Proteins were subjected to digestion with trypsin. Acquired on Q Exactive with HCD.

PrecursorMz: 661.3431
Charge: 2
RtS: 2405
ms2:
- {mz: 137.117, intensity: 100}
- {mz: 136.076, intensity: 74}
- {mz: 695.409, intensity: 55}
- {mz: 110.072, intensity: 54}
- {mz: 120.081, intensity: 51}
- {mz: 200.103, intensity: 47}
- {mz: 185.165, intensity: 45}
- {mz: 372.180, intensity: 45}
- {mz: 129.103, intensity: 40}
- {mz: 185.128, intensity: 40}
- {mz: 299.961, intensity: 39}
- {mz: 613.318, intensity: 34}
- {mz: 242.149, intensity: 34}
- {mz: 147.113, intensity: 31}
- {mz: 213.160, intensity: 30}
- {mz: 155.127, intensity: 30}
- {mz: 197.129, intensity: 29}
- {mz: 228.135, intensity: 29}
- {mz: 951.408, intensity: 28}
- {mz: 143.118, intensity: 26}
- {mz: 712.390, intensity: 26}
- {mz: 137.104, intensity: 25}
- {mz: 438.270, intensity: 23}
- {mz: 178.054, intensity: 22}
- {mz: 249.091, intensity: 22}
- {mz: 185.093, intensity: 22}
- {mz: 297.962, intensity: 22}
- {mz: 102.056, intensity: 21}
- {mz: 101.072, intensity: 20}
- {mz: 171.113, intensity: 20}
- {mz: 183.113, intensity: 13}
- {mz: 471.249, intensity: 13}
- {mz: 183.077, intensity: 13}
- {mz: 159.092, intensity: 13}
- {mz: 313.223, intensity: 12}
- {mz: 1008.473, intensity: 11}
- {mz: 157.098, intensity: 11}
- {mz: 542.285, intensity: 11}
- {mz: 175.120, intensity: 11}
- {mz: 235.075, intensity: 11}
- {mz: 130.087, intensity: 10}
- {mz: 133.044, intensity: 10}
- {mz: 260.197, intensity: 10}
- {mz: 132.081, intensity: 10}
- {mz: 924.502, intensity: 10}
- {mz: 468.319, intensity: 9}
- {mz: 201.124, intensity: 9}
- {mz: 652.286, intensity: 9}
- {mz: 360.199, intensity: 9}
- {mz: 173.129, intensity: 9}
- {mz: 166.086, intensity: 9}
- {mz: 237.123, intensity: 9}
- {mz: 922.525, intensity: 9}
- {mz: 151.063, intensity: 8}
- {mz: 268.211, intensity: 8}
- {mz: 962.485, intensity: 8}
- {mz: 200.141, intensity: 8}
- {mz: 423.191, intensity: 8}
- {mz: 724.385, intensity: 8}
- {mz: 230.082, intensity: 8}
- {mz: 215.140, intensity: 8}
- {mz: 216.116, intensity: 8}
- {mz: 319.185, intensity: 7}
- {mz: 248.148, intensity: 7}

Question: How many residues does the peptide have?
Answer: 12 residues in total.

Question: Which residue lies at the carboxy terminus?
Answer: Lysine (K)

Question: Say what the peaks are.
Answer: 155.127 (y1); 372.180 (y3); 471.249 (y4); 542.285 (y5); 613.318 (y6); 712.390 (y7); 962.485 (y9); 213.160 (b2); 360.199 (b3); 137.117 (y1-H2O); 185.165 (a2); 242.149 (internal-VAA); 133.044 (immonium C(cam)); 136.076 (immonium Y)

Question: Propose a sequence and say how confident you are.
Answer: LVM(ox)SYVAAVC(cam)GK(+8)
Confidence: 99%